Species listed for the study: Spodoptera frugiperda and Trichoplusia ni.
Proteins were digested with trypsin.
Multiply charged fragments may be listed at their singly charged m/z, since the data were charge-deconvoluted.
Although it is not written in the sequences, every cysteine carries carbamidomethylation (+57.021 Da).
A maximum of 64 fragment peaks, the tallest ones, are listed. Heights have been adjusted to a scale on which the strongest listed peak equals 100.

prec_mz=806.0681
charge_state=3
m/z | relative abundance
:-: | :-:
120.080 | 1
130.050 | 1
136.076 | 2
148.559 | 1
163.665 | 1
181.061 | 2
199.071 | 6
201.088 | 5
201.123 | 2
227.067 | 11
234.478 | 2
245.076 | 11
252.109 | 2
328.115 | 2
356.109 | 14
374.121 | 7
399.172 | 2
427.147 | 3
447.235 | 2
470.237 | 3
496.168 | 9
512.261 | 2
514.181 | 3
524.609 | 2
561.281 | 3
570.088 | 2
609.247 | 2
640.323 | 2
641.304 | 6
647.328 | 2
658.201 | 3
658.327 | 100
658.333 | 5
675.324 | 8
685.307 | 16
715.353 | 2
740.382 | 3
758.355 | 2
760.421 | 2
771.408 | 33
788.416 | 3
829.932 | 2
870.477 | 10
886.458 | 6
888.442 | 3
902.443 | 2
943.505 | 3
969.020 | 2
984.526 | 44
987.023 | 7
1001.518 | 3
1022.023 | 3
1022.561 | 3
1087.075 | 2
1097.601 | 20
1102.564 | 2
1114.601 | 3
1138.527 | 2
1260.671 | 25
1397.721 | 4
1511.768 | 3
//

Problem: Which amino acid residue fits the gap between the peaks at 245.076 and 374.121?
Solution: gap=129.045; residue=glutamate (E); residue mass=129.043

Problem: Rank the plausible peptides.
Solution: EDEASLLFNHYINVLPNQGSR (secure, 99%)

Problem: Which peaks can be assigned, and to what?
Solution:
120.08 imm(F)
136.08 imm(Y)
201.09 internal-EA
201.12 internal-SL
227.07 b2-H2O+
245.08 b2+
252.11 internal-NH
356.11 b3-H2O+
374.12 b3+
427.15 b4-H2O+
447.24 y4+
512.26 internal-LFNH
514.18 b5-H2O+
561.28 y5+
640.32 y6-H2O+
641.30 y6-NH3+
658.33 y6+
758.36 b7+
771.41 y7+
829.93 y14++
870.48 y8+
886.46 y15++
984.53 y9+
1022.02 y18++
1097.60 y10+
1138.53 b10-H2O+
1260.67 y11+
1397.72 y12+
1511.77 y13+

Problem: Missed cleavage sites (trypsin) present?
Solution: There are none.

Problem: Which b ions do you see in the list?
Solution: b2, b3 and b7.

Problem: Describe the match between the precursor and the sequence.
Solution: The theoretical m/z is 806.0679, which gives an error of +0.2 ppm.